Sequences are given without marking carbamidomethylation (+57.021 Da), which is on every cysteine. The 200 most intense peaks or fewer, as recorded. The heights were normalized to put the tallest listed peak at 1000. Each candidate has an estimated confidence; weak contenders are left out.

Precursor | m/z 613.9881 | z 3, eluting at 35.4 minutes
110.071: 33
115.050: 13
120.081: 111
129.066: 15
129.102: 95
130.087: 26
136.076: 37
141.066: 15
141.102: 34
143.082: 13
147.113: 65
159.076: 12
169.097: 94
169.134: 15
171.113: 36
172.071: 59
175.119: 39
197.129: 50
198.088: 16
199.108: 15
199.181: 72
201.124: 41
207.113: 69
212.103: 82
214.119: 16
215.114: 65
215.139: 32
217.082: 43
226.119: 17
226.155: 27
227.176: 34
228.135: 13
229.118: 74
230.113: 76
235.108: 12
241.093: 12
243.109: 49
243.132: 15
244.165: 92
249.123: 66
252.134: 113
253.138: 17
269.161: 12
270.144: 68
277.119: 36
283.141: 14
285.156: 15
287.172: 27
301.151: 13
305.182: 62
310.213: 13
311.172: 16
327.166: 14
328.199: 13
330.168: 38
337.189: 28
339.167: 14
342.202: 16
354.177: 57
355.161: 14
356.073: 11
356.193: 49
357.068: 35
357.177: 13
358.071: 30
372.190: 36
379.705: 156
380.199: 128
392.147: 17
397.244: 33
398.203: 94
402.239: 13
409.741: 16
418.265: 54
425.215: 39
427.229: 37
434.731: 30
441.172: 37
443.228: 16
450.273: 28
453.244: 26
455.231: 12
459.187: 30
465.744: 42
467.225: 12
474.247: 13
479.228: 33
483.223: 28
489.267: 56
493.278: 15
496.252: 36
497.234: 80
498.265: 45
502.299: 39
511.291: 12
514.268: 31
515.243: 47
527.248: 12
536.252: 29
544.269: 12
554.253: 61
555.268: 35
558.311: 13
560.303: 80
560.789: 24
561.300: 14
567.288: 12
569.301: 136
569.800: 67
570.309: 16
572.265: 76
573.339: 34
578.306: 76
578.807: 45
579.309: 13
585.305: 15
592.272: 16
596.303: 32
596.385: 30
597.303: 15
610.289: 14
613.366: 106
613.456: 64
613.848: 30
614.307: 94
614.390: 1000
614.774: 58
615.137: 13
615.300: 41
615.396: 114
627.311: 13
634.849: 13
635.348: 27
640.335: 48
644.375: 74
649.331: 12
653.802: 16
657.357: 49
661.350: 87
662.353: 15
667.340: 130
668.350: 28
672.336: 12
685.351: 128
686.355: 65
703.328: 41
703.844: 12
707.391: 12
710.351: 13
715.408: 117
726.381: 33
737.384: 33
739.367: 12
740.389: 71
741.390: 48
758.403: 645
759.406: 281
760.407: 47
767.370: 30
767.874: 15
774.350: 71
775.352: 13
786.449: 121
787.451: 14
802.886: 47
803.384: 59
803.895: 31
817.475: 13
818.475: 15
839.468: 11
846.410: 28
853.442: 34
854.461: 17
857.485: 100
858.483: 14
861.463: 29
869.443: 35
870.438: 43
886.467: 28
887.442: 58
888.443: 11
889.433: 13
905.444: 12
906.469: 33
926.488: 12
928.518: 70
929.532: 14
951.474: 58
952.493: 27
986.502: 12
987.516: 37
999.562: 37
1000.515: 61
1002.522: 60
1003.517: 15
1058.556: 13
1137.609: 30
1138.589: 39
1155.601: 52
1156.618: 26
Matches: {"GGGASELLPATQPTASSAPK": "99%"}
PTMs: none
Formula: C78H130N22O29
Calculated mass: 1838.9374 Da
Precursor error: +2.7 ppm
From protein: H2.0-like homeobox protein (HLX, Q14774)
Position in protein: 457-476
Order taken from the database: S5-E6, S17-A18
Ion assignments: 115.050 is b2, 129.102 is y1-H2O, 130.087 is y1-NH3, 147.113 is y1, 172.071 is b3, 215.114 is a4, 226.155 is y2-H2O, 243.109 is b4, 244.165 is y2, 252.134 is PAT-H2O internal, 253.138 is PAT-H2O internal+i, 270.144 is PAT internal, 283.141 is ATQ-H2O internal, 301.151 is ATQ internal, 327.166 is TQP internal, 330.168 is SEL internal, 357.177 is PTAS internal, 379.705 is y8²⁺, 398.203 is PATQ internal, 402.239 is y4, 434.731 is y9-H2O²⁺, 441.172 is b6-H2O, 459.187 is b6, 489.267 is y5, 515.243 is PTASSA internal, 544.269 is a7, 554.253 is b7-H2O, 560.303 is y6, 569.301 is y12-H2O²⁺, 569.800 is y12-H2O²⁺+i, 572.265 is b7, 578.306 is y12²⁺, 578.807 is y12²⁺+i, 579.309 is y12²⁺+2i, 596.303 is PATQPT internal, 597.303 is PATQPT internal+i, 634.849 is y13²⁺, 657.357 is a8, 661.350 is y7, 662.353 is y7+i, 667.340 is b8-H2O, 685.351 is b8, 686.355 is b8+i, 740.389 is y8-H2O, 741.390 is y8-H2O+i, 758.403 is y8, 759.406 is y8+i, 760.407 is y8+2i, 853.442 is b10, 869.443 is y9-NH3, 886.467 is y9, 987.516 is y10, 1058.556 is y11, 1155.601 is y12

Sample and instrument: The sample is from Homo sapiens. For these spectra the fragmentation method was HCD.